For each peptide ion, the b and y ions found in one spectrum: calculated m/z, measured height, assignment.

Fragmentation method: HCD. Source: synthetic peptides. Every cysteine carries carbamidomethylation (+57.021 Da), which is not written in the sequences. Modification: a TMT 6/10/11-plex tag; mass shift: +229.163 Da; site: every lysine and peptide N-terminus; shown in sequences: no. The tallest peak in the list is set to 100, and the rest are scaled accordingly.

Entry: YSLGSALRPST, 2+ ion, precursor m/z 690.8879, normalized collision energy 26
304.1503 22 y3
393.2336 20 b1
460.2514 3 y4
480.2656 9 b2
539.3163 100 b8^2
593.3496 12 b3
631.3588 23 b10^2
644.3726 3 y6
650.3711 4 b4
731.4046 4 y7
737.4031 8 b5
788.4261 19 y8
808.4402 16 b6
901.5101 8 y9
921.5243 9 b7
988.5422 28 y10
1077.6254 4 b8

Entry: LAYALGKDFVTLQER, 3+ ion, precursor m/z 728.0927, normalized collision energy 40
175.1190 100 y1
304.1616 12 y2
343.2543 88 b1
414.2914 84 b2
432.2201 16 y3
545.3042 17 y4
577.3547 63 b3
588.3813 14 b7^2
645.8947 93 b8^2
648.3918 71 b4
682.8904 5 y9^2
711.4011 17 y10^2
719.4290 47 b9^2
745.4203 16 y6
761.4759 25 b5
767.9432 14 y11^2
768.9631 34 b10^2
803.4617 20 y12^2
818.4974 9 b6
819.4870 29 b11^2
884.9934 18 y13^2
892.4887 89 y7
920.5120 27 y14^2
940.0583 2 b13^2
1004.5796 9 b14^2
1007.5156 21 y8
1364.7736 5 y9
1421.7950 12 y10
1534.8790 6 y11
1605.9161 4 y12

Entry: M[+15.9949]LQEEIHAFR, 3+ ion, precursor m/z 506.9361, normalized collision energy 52
175.1190 98 y1
265.6453 40 y4^2
322.1874 51 y2
377.2056 97 b1
393.2245 100 y3
451.2299 3 y7^2
490.2897 21 b2
530.2834 49 y4
618.3483 8 b3
643.3674 12 y5
747.3909 3 b4
772.4100 5 y6
876.4334 1 b5
901.4526 2 y7

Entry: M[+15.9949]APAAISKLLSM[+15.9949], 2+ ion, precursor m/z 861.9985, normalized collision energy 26
166.0532 4 y1
253.0853 4 y2
377.2056 41 b1
448.2427 57 b2
616.3326 5 b4
622.8755 14 b8^2
679.4175 37 b9^2
687.3697 10 b5
735.9595 100 b10^2
779.4756 64 b11^2
800.4538 14 b6
836.5113 7 y5
923.5433 13 y6
1036.6274 5 y7
1275.7544 22 y10
1346.7915 9 y11

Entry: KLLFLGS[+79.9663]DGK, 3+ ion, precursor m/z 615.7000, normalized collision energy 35
294.2177 14 b1^2
350.7597 36 b2^2
376.2757 27 y1
407.3018 100 b3^2
433.2972 76 y2
443.2177 3 y6^2
480.8360 99 b4^2
537.3780 69 b5^2
548.3242 20 y3
565.8887 28 b6^2
587.4281 5 b1
700.5121 5 b2
706.9014 13 b8^2
813.5963 5 b3
885.4280 3 y6
960.6647 6 b4

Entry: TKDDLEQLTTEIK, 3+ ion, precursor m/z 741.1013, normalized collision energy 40
331.2179 5 b1
344.7415 2 b2^2
376.2757 47 y1
402.2550 27 b3^2
459.7685 100 b4^2
489.3598 33 y2
516.3105 12 b5^2
580.8318 44 b6^2
618.4024 17 y3
644.8611 50 b7^2
688.4758 1 b2
701.4031 11 b8^2
719.4501 22 y4
751.9269 3 b9^2
803.5027 6 b3
820.4977 24 y5
866.9721 1 b11^2
918.5297 16 b4
933.5818 8 y6
1031.6138 4 b5
1061.6404 3 y7
1160.6564 11 b6
1190.6830 2 y8
1288.7148 5 b7
1303.7671 2 y9
1401.7990 2 b8

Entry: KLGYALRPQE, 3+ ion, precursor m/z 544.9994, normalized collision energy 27
148.0604 14 y1
294.2177 32 b1^2
350.7597 42 b2^2
373.1718 44 y3
379.2704 24 b3^2
460.8021 30 b4^2
496.3207 100 b5^2
552.8627 32 b6^2
630.9133 40 b7^2
713.3940 20 y6
876.4574 12 y7
933.4789 17 y8
1046.5629 17 y9

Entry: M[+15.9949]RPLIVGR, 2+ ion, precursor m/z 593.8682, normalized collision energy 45
175.1190 100 y1
232.1404 13 y2
327.7185 2 y6^2
331.2088 11 y3
405.7690 6 y7^2
444.2929 8 y4
557.3770 5 y5
630.3595 2 b3
654.4297 62 y6
810.5308 9 y7